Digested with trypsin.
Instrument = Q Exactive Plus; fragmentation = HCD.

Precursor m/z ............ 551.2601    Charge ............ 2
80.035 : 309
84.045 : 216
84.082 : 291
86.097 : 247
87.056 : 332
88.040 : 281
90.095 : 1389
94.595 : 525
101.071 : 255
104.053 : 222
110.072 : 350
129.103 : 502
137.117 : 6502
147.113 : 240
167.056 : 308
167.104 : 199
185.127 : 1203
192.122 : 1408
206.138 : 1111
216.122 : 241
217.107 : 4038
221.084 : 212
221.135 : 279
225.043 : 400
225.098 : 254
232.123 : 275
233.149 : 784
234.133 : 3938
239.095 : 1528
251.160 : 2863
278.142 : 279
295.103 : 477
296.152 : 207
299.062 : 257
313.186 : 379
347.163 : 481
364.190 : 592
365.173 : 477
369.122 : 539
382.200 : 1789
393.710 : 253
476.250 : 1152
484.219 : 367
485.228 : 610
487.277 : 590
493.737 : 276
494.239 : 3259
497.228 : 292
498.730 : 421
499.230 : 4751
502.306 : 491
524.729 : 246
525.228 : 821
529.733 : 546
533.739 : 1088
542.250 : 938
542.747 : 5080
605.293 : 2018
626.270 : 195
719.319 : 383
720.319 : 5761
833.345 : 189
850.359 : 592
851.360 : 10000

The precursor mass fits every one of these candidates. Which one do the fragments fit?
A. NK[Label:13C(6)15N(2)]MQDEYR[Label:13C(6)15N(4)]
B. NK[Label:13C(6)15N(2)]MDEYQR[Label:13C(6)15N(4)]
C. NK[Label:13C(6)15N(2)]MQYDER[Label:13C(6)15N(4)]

Option B, NK[Label:13C(6)15N(2)]MDEYQR[Label:13C(6)15N(4)].

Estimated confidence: 0.99
Annotated peaks: y1 at 185.127, y2 at 313.186, y3 at 476.250, y4 at 605.293, y5 at 720.319, y6 at 851.360, y7++ at 494.239, b2 at 251.160, b3 at 382.200, b4 at 497.228, b5 at 626.270, y6-H2O at 833.345, y7-H2O++ at 485.228, b2-H2O at 233.149, b2-NH3 at 234.133, b3-H2O at 364.190, b3-NH3 at 365.173, a1 at 87.056, parent-H2O++ at 542.250, parent-NH3++ at 542.747, immonium E-H2O at 84.045, immonium D at 88.040, immonium Q at 101.071, immonium M at 104.053